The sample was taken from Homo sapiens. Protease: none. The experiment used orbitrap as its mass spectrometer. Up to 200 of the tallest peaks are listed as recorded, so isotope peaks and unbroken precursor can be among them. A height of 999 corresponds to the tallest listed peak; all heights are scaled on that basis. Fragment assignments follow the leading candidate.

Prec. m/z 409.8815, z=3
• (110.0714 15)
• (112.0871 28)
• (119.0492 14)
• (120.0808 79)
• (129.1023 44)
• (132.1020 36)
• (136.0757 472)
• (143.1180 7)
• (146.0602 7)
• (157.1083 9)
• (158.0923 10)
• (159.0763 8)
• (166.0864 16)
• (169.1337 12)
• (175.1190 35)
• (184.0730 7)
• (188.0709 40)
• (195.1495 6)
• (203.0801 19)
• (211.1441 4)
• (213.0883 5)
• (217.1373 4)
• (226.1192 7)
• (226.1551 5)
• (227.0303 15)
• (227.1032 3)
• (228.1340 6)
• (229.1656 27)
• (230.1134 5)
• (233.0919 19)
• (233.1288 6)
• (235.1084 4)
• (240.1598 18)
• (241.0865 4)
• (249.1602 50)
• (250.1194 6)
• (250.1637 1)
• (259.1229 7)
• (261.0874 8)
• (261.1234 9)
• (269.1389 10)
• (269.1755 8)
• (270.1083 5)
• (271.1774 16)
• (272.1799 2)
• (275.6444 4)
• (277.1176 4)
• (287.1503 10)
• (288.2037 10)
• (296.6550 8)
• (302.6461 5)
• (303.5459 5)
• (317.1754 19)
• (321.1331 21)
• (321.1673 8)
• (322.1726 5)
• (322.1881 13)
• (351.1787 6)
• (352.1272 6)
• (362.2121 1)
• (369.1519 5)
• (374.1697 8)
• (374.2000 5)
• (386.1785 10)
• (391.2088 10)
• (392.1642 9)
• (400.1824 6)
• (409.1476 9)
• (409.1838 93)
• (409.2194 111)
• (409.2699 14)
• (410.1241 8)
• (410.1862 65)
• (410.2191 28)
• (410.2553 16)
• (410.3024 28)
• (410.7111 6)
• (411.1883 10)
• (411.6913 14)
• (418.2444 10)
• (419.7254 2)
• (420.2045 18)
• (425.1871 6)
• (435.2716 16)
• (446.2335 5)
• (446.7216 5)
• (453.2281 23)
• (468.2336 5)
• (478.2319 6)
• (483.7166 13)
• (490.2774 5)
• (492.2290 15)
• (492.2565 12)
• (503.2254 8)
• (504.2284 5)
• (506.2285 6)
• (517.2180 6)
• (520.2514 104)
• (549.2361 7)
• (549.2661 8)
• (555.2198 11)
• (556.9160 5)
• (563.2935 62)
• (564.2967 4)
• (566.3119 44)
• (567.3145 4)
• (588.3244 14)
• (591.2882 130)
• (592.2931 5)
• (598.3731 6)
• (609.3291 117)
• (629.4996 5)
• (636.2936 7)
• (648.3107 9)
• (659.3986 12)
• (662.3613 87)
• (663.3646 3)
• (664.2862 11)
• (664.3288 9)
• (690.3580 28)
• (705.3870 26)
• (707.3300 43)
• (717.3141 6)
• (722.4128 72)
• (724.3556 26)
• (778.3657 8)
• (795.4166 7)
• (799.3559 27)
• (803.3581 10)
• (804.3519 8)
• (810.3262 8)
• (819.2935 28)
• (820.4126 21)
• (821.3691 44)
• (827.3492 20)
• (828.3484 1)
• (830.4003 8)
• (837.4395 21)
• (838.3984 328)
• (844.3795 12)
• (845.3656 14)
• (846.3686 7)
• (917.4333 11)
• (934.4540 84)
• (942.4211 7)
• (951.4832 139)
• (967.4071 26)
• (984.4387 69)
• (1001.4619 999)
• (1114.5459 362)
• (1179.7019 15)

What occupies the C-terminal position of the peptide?
L/I = leucine or isoleucine.

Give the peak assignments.
imm(R-NH3) at 112.0871, imm(F) at 120.0808, y1 at 132.1020, imm(Y) at 136.0757, a2 at 249.1602, a2+i at 250.1637, y2-NH3 at 271.1774, y2-NH3+i at 272.1799, y2 at 288.2037, b3-NH3 at 374.1697, int NDR at 386.1785, y3-NH3 at 418.2444, y3 at 435.2716, a4 at 478.2319, b4 at 506.2285, int NDRM at 517.2180, y8-NH3^2 at 549.2661, y4 at 566.3119, y4+i at 567.3145, y5-NH3 at 705.3870, y5 at 722.4128, y6-NH3 at 820.4126, y6 at 837.4395, y7-NH3 at 934.4540, y7 at 951.4832, y8 at 1114.5459

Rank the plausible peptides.
LYNDRMFRI
ID confidence: 99%

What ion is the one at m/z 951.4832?
Ion y7 is the peak at m/z 951.4832: the last 7 residues (NDRMFRI), charge 1+.

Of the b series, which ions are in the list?
b4.